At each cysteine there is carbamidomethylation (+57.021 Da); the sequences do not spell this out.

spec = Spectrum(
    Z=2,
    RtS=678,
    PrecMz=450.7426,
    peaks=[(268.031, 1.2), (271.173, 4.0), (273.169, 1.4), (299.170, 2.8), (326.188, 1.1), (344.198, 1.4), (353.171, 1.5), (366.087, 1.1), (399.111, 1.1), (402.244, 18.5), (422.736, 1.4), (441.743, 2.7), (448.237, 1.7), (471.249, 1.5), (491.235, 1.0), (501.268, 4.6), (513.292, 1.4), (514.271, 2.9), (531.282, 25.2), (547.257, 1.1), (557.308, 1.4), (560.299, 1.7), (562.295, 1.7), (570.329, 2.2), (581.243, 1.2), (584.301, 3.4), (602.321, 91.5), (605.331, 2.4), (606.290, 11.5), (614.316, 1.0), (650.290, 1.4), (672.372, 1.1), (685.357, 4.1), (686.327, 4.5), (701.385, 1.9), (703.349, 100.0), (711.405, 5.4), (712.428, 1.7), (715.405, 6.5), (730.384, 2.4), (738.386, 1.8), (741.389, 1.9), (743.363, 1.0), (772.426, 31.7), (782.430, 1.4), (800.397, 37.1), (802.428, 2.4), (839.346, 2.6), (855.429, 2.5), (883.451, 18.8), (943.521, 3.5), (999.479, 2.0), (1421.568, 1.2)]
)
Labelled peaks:
271.173 → a4
299.170 → b4
402.244 → y4
441.743 → precursor-H2O++
531.282 → y5
602.321 → y6
715.405 → y7
772.426 → y8
First choice: GAGLAEGAVR
Conf.: very high
Mods: none | Elemental formula: C37H65N13O13 | Explained intensity: 42% | Bonds covered: 5 of 9 | Protein: FAD-binding PCMH-type domain-containing protein (PDIGIT_LOCUS10063, A0A9W4UL03) | Organism: Periconia digitata | Stretches of unproven order: G1-A2, G7-R10

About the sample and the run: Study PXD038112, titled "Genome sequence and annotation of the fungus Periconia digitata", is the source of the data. This sample is of Periconia digitata origin. Sample details: strain: Y3 (CNCM I-4278); material: mycelium. Proteins were proteolysed with trypsin. Tandem mass spectra were obtained on timsTOF Pro.